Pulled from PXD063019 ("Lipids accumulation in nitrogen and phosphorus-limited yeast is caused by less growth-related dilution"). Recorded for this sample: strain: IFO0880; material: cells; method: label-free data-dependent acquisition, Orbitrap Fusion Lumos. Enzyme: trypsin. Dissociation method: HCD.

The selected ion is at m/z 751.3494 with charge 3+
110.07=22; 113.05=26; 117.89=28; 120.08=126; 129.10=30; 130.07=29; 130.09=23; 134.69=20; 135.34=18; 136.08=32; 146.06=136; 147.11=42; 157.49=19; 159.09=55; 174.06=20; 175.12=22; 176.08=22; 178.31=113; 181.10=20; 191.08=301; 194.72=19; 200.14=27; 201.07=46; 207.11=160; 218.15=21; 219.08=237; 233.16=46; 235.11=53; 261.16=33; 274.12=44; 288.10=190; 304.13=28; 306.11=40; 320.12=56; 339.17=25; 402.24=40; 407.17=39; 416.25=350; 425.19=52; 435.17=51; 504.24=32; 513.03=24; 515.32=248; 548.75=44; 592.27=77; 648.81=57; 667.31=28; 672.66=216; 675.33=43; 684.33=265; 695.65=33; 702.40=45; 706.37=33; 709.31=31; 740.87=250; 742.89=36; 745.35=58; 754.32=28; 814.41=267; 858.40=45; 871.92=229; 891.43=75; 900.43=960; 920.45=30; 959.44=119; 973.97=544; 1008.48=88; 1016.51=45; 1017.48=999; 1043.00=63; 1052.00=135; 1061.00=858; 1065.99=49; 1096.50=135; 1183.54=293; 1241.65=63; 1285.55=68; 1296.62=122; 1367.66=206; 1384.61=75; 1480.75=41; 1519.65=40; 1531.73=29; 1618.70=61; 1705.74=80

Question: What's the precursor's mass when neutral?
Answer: 2251.026 Da, i.e. (m/z − 1.00728) × 3.

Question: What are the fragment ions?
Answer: immonium H at 110.07, immonium F at 120.08, y1-H2O at 129.10, y1-NH3 at 130.09, y1 at 147.11, a2 at 191.08, y2-H2O at 200.14, b2-H2O at 201.07, int SF-CO at 207.11, y2 at 218.15, b2 at 219.08, int FI-CO at 233.16, int SF at 235.11, int FI at 261.16, b3-H2O at 288.10, b3 at 306.11, int FGD at 320.12, y4 at 416.25, b4-H2O at 435.17, y5 at 515.32, y9 2+ at 548.75, y10 2+ at 592.27, y11 2+ at 648.81, y12-H2O 2+ at 675.33, y12 2+ at 684.33, y13 2+ at 740.87, prec-H2O 3+ at 745.35, y14 2+ at 814.41, y7 at 858.40, y15 2+ at 871.92, y16-H2O 2+ at 891.43, y16 2+ at 900.43, y8 at 959.44, y17 2+ at 973.97, y18-H2O 2+ at 1008.48, y18 2+ at 1017.48, y19-H2O 2+ at 1052.00, y19 2+ at 1061.00, y9 at 1096.50, y10 at 1183.54, y11 at 1296.62, y12 at 1367.66, y13 at 1480.75

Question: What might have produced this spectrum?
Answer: MSSFGDFIALSHTC(nem)DVPTAK, 99%

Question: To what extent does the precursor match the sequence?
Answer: The m/z calculates to 751.3503, so the error is -1.1 ppm.

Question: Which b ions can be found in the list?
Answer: b2 and b3.